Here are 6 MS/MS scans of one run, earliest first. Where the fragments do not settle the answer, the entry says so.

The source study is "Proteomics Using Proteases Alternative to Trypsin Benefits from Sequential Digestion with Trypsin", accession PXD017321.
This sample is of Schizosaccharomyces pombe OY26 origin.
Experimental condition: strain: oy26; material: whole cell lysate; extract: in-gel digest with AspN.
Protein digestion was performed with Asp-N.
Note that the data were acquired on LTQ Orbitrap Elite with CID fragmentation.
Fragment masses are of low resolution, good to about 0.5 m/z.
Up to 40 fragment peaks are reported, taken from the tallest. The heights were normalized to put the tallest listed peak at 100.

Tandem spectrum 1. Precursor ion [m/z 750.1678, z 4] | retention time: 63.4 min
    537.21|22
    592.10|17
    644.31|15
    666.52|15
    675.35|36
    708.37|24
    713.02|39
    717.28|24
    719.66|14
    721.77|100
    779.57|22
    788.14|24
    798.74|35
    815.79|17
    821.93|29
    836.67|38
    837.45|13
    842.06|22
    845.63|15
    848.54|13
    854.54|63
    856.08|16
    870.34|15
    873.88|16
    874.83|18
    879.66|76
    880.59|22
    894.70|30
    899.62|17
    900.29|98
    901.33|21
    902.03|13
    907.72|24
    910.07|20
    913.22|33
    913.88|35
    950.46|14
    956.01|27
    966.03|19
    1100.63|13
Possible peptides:
1. DGKHVVFGKVIQGKSTVRTIENLETKN, probability 98%
Mods: none
Precursor mass error: +0.5 ppm
Bond coverage: 6 of 26
Protein match: 40 kDa peptidyl-prolyl cis-trans isomerase (wis2, Q11004)
Location: 126-152
Neutral mass: 2996.642 Da
Matched peaks: 845.63 [y15²⁺] | 966.03 [y17²⁺] | 854.54 [y23³⁺] | 537.21 [b5] | 879.66 [b24³⁺] | 913.22 [b25³⁺] | 836.67 [b23³⁺ or y15-H2O²⁺]

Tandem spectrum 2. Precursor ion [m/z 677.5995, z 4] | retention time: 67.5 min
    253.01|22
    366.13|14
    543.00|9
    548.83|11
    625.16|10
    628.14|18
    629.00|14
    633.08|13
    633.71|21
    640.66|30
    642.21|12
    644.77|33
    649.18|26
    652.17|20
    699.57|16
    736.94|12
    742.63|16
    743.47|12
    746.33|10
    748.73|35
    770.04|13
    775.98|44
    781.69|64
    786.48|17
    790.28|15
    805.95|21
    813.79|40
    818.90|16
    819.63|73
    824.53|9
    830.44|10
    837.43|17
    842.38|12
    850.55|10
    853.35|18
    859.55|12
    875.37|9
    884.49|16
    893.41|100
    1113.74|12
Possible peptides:
1. DHLVEEVLEARLKGDKEARGQNSN, probability 98%
Mods: none
Precursor mass error: +0.1 ppm
Bond coverage: 8 of 23
Protein match: Putative glycine--tRNA ligase (grs1, Q10179)
Location: 106-129
Neutral mass: 2706.369 Da
Matched peaks: 746.33 [y7] | 875.37 [y8] | 652.17 [y12²⁺] | 548.83 [y15³⁺] | 748.73 [y20³⁺] | 781.69 [y21³⁺] | 253.01 [b2] | 366.13 [b3] | 830.44 [b22³⁺] | 853.35 [b15²⁺ or b23-H2O³⁺]

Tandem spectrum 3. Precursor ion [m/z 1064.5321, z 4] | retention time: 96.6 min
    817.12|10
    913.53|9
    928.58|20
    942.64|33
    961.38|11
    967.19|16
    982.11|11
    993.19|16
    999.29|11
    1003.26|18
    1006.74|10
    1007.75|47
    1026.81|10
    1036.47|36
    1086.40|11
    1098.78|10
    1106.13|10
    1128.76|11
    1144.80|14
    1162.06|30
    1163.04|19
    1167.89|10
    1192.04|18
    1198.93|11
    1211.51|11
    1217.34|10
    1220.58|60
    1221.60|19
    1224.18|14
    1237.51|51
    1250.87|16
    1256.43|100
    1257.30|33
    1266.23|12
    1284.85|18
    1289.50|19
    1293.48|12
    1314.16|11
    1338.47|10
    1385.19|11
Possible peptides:
1. DDC(+57.02)VGPEVEKAC(+57.02)KEAKGGEVILLENLRFHIEEEGSAKV, probability 90%
Mods: carbamidomethylation on C3 and carbamidomethylation on C12
Precursor mass error: +1.3 ppm
Bond coverage: 5 of 37
Protein match: Phosphoglycerate kinase (pgk1, O60101)
Location: 96-133
Neutral mass: 4254.099 Da
Matched peaks: 961.38 [y9] | 1192.04 [y21²⁺] | 1220.58 [y22²⁺] | 1256.43 [y34³⁺] | 1314.16 [b24²⁺] | 1098.78 [y19²⁺ or y10]

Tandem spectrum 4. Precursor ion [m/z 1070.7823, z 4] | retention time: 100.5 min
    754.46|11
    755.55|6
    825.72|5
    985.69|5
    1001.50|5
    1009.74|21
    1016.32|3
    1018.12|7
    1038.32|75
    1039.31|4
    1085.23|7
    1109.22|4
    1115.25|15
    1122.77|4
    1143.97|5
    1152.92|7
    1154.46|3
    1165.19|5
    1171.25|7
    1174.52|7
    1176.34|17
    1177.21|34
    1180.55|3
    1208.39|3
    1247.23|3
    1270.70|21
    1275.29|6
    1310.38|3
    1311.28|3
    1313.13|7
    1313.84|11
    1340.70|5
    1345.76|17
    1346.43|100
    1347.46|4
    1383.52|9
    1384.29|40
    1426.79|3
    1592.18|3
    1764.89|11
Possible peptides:
1. DAPMYVVGVNEEKFNPSEKVISNASC(+57.02)TTNC(+57.02)LAPLAKVIN, probability 90%
Mods: carbamidomethylation on C26 and carbamidomethylation on C30
Precursor mass error: +0.9 ppm
Bond coverage: 5 of 38
Protein match: Glyceraldehyde-3-phosphate dehydrogenase 1 (tdh1, P78958)
Location: 127-165
Neutral mass: 4279.100 Da
Matched peaks: 754.46 [y7] | 1313.84 [y12] | 1310.38 [b24²⁺] | 1115.25 [b30³⁺] | 1176.34 [b32³⁺] | 1345.76 [b37³⁺] | 1165.19 [b21-H2O²⁺] | 755.55 [y7 iso1]

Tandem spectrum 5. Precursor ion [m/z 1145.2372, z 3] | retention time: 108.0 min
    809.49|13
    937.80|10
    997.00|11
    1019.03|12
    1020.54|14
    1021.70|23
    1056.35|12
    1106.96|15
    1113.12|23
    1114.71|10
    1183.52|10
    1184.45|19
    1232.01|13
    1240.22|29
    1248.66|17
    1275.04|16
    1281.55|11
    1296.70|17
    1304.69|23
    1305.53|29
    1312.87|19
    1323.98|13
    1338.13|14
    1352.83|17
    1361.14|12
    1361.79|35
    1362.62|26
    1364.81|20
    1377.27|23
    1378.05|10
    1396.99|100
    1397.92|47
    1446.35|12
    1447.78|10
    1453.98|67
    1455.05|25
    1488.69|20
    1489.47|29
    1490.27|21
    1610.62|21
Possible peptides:
1. DLDIANARPQGGQDIMSMMGQLM(+15.99)KPKKTEIT, probability 20%
2. DLDIANARPQGGQDIMSM(+15.99)MGQLMKPKKTEIT, probability 15%
3. DLDIANARPQGGQDIMSMM(+15.99)GQLMKPKKTEIT, probability 15%
4. DLDIANARPQGGQDIM(+15.99)SMMGQLMKPKKTEIT, probability 15%
Neutral mass: 3432.690 Da
Matched peaks for the first candidate: 1361.14 [y24²⁺] | 1396.99 [y25²⁺] | 1453.98 [y26²⁺] | 1489.47 [y27²⁺]

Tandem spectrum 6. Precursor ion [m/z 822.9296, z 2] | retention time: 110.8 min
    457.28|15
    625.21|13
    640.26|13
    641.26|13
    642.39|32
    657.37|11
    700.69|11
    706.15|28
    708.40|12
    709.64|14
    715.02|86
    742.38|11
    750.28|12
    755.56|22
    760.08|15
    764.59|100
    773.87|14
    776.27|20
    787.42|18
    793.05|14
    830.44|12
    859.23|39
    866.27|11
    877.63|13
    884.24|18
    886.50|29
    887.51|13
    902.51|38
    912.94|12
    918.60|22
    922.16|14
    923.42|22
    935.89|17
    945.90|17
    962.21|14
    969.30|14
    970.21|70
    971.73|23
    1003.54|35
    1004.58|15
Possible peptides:
1. DGNILEPGKDLEFVV, probability 35%
Neutral mass: 1643.845 Da
Matched peaks: 1003.54 [y9] | 642.39 [b6] | 715.02 [b13²⁺] | 764.59 [b14²⁺] | 625.21 [b6-NH3] | 1004.58 [y9 iso1]